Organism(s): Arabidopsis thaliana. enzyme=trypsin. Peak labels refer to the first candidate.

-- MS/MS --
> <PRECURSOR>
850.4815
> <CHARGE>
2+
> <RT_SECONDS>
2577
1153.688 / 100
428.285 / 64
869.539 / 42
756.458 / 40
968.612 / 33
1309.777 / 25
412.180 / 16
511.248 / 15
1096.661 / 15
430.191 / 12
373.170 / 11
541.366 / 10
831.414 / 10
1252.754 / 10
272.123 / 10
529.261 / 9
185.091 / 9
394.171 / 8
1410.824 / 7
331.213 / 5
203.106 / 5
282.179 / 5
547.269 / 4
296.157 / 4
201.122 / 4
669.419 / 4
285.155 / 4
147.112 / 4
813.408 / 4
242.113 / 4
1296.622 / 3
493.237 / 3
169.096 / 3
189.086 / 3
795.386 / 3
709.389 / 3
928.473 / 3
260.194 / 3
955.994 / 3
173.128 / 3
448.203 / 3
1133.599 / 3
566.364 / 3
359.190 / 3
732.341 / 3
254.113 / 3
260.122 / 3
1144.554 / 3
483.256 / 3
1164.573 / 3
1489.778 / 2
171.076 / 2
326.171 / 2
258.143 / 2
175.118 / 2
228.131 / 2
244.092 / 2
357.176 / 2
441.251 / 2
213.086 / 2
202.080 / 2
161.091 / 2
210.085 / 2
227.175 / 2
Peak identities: 147.112 y1 +K, 260.194 y2 +I, 428.285 y4 +PA, 541.366 y5 +L, 669.419 y6 +Q, 756.458 y7 +S, 869.539 y8 +I, 968.612 y9 +V, 1096.661 y10 +Q, 1153.688 y11 +G, 1252.754 y12 +V, 1309.777 y13 +G, 1410.824 y14 +T, 189.086 b2 +ST, 448.203 b5 +TTG, 547.269 b6 +V, 732.341 b8 +GQ, 831.414 b9 +V, 171.076 b2-H2O, 272.123 b3-H2O, 373.170 b4-H2O, 430.191 b5-H2O, 529.261 b6-H2O, 813.408 b9-H2O, 161.091 a2, 169.096 PA internal, 173.128 IS-CO internal, 201.122 IS internal, 228.131 QV internal, 242.113 TTG-H2O internal, 258.143 TGV internal, 260.122 TTG internal, 282.179 LPA internal, 285.155 VGQ internal, 359.190 TTGV internal
Call: STTTGVGQVISQLPAIK
How sure: confident, 99%
Elemental formula: C74H130N20O25; Mass error: -1.9 ppm; Measured neutral mass: 1698.948 Da; Residues the ladder does not order: S1-T2, P14-A15